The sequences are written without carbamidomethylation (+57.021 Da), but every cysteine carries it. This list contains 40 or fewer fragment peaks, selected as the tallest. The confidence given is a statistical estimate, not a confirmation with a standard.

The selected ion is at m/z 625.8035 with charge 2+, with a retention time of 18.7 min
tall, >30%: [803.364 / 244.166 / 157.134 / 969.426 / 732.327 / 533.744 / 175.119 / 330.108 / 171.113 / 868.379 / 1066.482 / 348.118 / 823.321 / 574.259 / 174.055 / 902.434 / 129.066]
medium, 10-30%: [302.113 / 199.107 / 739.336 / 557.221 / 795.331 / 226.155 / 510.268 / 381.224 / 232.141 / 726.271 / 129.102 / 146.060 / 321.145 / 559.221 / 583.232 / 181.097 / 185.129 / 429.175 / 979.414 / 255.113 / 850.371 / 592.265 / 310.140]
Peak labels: 244.166: y2+ +PK, 381.224: y3+ +H, 510.268: y4+ +E, 739.336: y6+ +ND, 868.379: y7+ +E, 969.426: y8+ +T, 1066.482: y9+ +P, 533.744: y9++, 185.129: b2+ +AL, 129.102: y1-H2O+, 226.155: y2-H2O+, 850.371: y7-H2O+, 157.134: a2+, 557.221: internal-PTEND
Best hit: ALPTENDEHPK (prob. 0.99)
PTMs: none
Precursor mass error: -1.1 ppm
Explained intensity: 40%
Bond coverage: 7 of 10

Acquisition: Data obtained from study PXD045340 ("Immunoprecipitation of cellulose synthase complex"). The sample was sourced from Arabidopsis thaliana. Recorded for this sample: material: seedlings; genotype: expressing LTi6b-GFP; treatment: control bait LTi6b-GFP; time: 10 days old; extract: GFP-Trap immunoprecipitation, on-bead trypsin digest. The proteins had been digested by trypsin. For these measurements the instrument was Q Exactive and fragmentation was done by HCD.